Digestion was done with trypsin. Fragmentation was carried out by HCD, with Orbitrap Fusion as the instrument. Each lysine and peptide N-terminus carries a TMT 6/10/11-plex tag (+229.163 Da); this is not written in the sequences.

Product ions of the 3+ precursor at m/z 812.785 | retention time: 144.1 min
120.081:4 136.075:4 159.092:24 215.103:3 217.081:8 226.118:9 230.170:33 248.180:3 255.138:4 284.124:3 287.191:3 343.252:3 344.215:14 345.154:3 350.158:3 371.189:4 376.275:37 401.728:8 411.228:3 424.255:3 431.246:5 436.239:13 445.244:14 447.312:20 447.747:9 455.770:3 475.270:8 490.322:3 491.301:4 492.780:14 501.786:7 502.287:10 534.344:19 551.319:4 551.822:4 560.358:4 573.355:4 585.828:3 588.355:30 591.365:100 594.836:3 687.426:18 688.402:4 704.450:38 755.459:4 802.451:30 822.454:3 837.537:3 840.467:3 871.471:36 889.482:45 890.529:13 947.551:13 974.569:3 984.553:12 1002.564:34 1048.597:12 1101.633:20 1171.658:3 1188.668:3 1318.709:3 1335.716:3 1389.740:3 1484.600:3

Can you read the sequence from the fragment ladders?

The 3+ precursor at m/z 812.785 corresponds to a neutral mass of 2435.333 Da.

The y ladder begins at 19.018 (water plus a proton) and is read from the C-terminus:
y1 376.275: +357.257 = K(+229.16)
y2 447.312: +71.037 = A
y3 534.344: +87.032 = S
y4 591.365: +57.021 = G
y5 704.450: +113.085 = L/I
y6 890.529: +186.079 = W
y7 947.551: +57.022 = G
y8 1048.597: +101.046 = T
y? 1335.716: +287.119 = tentatively T + W, order unknown
The whole peptide (MH+) lies 1100.62 above the last y ion, matching an unread stretch

b series, N-terminal end first, starting from the mass of a proton (1.007):
b? 475.270: +474.263 = tentatively M + N, after taking off the terminal +229.16, order unknown
b? 588.355: +113.085 = L/I
b? 687.426: +99.071 = V
b? 802.451: +115.025 = D
b? 889.482: +87.031 = S
b? 1002.564: +113.082 = L/I
b? 1101.633: +99.069 = V
b? 1188.668: +87.035 = S

b 1188.668 plus y 1048.597 differs from the neutral mass plus two protons by 200.08 = tentatively A + E, order unknown

So far the sequence reads {474.263}LVDSLVS{200.08}TGWLGSAK, with masses in place of the unread parts. L stands for leucine or isoleucine, which have the same mass.

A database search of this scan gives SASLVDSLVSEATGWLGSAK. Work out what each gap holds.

474.263 = [TMT6plex]-SAS (calculated 474.264)
200.08 = EA (calculated 200.080)
The whole peptide comes to 2435.331 Da, against 2435.333 measured.

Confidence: 0.99
Peak annotations:
591.365  y4
889.482  b7
704.450  y5
376.275  y1
871.471  b7-H2O
1002.564  b8
230.170  whole tag
802.451  b6
588.355  b4
159.092  imm W
447.312  y2
1101.633  b9
534.344  y3
687.426  b5
344.215  y5-NH3++
890.529  y6
947.551  y7
984.553  b8-H2O
1048.597  y8
475.270  b3
217.081  internal-SE
551.822  y9-H2O++ iso1
551.319  y9-H2O++
573.355  y4-H2O
560.358  a4
215.103  internal-VD
974.569  a8
1335.716  y11
345.154  internal-TGW
1188.668  b10